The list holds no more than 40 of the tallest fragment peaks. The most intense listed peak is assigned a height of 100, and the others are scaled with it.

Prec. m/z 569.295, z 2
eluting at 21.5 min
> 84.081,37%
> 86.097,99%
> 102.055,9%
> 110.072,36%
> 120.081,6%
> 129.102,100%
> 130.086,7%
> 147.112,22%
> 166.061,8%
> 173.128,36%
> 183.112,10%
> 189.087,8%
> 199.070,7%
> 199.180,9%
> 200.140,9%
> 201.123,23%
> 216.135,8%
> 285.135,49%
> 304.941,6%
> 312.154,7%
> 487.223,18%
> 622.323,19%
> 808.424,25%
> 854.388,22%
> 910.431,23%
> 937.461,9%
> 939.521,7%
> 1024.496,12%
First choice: LSESVEMSKK
Confidence in the match: confident, 99%
Calculated monoisotopic mass: 1136.5747 Da
Explained intensity: 67%
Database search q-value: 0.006
Taxon: Dreissena polymorpha
Observed mass: 1136.575 Da
Residues the ladder does not order: S4-V5, E6-K9
What each peak is:
84.081,immonium K-NH3
86.097,immonium L/I
102.055,immonium E
129.102,y1-H2O
130.086,y1-NH3
147.112,y1
173.128,a2
183.112,b2-H2O
201.123,b2
216.135,internal-SK
312.154,b3-H2O
622.323,y5
808.424,y7
937.461,y8
1024.496,y9

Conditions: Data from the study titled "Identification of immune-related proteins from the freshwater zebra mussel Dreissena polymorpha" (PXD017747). Sample species: Dreissena polymorpha. Protein digestion was performed with trypsin. Instrument: Q Exactive HF.